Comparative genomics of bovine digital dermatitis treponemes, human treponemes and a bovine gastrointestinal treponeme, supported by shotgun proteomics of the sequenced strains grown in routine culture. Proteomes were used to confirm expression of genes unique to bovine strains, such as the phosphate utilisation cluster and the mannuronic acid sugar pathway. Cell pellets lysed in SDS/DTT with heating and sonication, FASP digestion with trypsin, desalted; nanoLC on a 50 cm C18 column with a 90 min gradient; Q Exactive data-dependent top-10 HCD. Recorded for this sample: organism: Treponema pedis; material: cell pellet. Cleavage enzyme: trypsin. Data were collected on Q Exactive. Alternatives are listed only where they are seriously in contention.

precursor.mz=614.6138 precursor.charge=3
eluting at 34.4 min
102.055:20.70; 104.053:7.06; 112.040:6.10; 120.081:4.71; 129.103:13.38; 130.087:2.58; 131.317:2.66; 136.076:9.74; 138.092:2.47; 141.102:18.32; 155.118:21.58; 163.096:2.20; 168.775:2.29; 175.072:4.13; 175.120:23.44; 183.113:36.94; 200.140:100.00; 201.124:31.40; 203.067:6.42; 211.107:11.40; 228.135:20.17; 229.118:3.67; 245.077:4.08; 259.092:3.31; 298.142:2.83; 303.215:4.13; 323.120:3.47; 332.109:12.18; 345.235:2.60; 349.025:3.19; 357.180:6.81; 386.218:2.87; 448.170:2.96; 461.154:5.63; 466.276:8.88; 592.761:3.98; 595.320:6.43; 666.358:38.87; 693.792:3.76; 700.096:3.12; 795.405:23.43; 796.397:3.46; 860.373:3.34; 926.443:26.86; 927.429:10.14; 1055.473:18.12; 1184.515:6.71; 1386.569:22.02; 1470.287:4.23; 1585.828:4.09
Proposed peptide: NIEVSDEEMEAEYKR, 99%
Mods: none | Matched intensity: 73% | Bond coverage: 12 of 14 | Protein match: Trigger factor (tig, S5ZTX2) | Position in protein: 380-394 | Precursor neutral mass: 1840.820 Da | Residues the ladder does not order: N1-I2, S5-D6
Annotation: a2 200.140, y5 666.358, internal EV-CO 201.124, y7 926.443, y1 175.120, y6 795.405, y11 1386.569, immonium E 102.055, b2 228.135, y8 1055.473, internal SDE 332.109, b2-NH3 211.107, immonium Y 136.076, y3 466.276, immonium M 104.053, b3 357.180, y9 1184.515, y4 595.320, internal SD 203.067, internal SDEE 461.154, internal SD-CO 175.072, y2 303.215, internal DE 245.077, y9 2+ 592.761, y11 2+ 693.792, internal EV 229.118, internal EE 259.092